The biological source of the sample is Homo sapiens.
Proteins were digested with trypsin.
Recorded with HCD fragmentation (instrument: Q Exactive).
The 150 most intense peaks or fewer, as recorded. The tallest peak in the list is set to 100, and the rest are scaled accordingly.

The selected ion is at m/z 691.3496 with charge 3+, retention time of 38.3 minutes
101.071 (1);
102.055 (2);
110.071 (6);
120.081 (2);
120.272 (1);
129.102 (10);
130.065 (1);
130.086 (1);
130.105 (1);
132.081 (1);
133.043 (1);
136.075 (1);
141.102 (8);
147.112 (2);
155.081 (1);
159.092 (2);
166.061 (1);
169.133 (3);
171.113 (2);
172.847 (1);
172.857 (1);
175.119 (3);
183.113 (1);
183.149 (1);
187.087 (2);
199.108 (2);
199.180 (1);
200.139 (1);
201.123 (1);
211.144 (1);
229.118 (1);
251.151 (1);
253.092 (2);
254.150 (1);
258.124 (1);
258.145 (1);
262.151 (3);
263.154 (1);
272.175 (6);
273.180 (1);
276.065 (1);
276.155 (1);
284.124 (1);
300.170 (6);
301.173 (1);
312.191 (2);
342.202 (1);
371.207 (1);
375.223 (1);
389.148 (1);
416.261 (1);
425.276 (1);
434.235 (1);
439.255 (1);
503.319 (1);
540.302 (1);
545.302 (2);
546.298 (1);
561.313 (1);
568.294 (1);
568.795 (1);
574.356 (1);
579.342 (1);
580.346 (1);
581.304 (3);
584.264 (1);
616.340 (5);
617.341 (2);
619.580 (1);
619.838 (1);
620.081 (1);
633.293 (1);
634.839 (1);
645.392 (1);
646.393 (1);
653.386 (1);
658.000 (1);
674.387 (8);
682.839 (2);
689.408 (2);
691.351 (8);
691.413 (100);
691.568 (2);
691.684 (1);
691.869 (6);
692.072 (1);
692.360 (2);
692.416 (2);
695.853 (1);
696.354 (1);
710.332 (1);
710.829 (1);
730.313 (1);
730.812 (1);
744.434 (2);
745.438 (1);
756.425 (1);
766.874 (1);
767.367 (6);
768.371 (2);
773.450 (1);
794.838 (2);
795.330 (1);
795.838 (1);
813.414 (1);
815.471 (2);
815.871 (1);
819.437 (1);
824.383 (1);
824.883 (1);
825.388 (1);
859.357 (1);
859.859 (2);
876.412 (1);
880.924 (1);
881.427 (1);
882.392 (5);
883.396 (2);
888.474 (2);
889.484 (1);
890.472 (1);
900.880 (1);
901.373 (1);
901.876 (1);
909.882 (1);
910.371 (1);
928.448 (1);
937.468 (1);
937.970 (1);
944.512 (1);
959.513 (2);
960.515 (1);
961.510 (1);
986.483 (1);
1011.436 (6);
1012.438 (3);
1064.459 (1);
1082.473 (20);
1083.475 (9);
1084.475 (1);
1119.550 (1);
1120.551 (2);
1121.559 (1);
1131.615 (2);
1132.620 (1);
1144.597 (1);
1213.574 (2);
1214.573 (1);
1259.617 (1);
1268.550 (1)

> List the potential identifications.
TPLIDLC[Carbamidomethyl]DGQADQAAKVEK - 99%

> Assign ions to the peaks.
129.102 y1-H2O | 691.351 precursor+++ | 312.191 b3 | 959.513 y9 | 171.113 a2 | 102.055 imm(E) | 888.474 y8 | 147.112 y1 | 199.108 b2 | 824.383 y15++ | 540.302 b5 | 645.392 y6 | 880.924 y16++ | 101.071 imm(Q) | 130.086 y1-NH3 | 881.427 y16++ isotope | 574.356 y5 | 824.883 y15++ isotope | 133.043 imm(C(cam)) | 276.155 y2 | 375.223 y3 | 928.448 b8 | 710.332 y13++ | 258.145 y2-H2O | 653.386 b6 | 960.515 y9 isotope | 503.319 y4 | 773.450 y7 | 756.425 y7-NH3 | 937.970 y17++ isotope | 825.388 y15++ 2nd isotope | 766.874 y14++ | 889.484 y8 isotope | 1144.597 y11 | 425.276 b4 | 1259.617 y12 | 813.414 b7 | 130.105 y1-H2O isotope | 815.871 y15-NH3++ | 937.468 y17++ | 710.829 y13++ isotope | 691.684 precursor+++ isotope | 646.393 y6 isotope

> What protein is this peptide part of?
Constitutive coactivator of PPAR-gamma-like protein 1 (FAM120A, Q9NZB2), residues 819 to 837.

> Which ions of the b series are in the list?
b2, b3, b4, b5, b6, b7 and b8.